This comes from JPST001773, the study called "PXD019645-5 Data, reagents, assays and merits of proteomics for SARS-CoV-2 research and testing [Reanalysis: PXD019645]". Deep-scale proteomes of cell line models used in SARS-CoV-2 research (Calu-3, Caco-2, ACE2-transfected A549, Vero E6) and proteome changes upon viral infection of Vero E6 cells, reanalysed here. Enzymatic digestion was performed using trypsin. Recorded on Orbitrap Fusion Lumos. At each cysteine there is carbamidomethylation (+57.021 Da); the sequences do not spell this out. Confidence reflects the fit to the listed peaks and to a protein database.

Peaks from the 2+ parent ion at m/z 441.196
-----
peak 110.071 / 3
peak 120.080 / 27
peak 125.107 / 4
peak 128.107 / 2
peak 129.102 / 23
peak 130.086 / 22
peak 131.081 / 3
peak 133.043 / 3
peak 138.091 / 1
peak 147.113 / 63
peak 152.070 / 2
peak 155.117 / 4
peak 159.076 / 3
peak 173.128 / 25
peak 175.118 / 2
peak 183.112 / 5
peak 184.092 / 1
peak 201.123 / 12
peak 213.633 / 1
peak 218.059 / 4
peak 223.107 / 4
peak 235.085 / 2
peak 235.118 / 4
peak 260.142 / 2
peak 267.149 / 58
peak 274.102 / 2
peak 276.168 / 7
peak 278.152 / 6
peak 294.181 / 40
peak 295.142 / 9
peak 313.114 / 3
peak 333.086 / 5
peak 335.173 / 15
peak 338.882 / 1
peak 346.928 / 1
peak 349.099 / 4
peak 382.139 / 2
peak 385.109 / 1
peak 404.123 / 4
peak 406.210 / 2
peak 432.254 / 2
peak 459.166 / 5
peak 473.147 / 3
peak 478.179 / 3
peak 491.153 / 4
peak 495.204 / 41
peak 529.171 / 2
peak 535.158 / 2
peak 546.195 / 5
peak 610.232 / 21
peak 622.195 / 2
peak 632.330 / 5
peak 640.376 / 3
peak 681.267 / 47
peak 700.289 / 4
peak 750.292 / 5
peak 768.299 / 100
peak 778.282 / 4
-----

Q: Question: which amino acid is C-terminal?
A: The residue is lysine (K).

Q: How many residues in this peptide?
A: 8 amino acid residues.

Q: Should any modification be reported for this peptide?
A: No, none to report.

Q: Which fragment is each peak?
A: y1 +K (147.113); y2 +M (278.152); y3 +G (335.173); y4 +C (495.204); y5 +D (610.232); y6 +A (681.267); y7 +S (768.299); b2 +LS (201.123); y1-H2O (129.102); y1-NH3 (130.086); y2-H2O (260.142); y4-NH3 (478.179); y7-H2O (750.292); b2-H2O (183.112); a2 (173.128); int SA-CO (131.081); int SA (159.076); int CG (218.059); int SAD (274.102); int DCG (333.086); int CGM (349.099); int ADCG (404.123); imm. C(cam) (133.043)

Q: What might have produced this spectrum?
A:
1) LSADCGMK - 0.99

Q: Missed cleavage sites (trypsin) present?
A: None.

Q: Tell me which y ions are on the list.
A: y1, y2, y3, y4, y5, y6 and y7.

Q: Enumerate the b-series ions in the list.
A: b2.